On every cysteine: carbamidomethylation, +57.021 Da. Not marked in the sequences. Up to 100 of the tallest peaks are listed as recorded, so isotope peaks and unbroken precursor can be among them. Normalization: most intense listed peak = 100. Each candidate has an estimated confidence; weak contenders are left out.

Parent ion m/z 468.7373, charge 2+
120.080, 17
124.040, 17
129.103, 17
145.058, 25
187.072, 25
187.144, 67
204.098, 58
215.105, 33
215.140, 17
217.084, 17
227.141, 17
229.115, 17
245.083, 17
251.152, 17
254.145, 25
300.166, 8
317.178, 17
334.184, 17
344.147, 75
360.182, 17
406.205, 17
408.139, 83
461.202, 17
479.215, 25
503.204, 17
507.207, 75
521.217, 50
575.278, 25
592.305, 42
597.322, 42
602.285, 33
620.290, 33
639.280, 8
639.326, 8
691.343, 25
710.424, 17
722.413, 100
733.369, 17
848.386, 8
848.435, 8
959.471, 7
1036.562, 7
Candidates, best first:
#1 VDEYILNA (confident)
Elemental formula: C42H65N9O15
Precursor mass error: +0.0 ppm
Cleavages seen: 5 of 7
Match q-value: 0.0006
Precursor neutral mass: 935.460 Da
Annotation:
* 187.072 = y2-NH3
* 204.098 = y2
* 215.105 = b2
* 317.178 = y3
* 344.147 = b3
* 408.139 = DEY internal
* 479.215 = a4
* 507.207 = b4
* 602.285 = b5-H2O
* 620.290 = b5
* 733.369 = b6

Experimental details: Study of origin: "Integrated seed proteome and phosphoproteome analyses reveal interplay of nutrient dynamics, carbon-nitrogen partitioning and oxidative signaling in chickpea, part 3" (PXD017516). Taxonomy: Cicer arietinum. Proteolysis was carried out with trypsin. Acquisition instrument: TripleTOF 6600.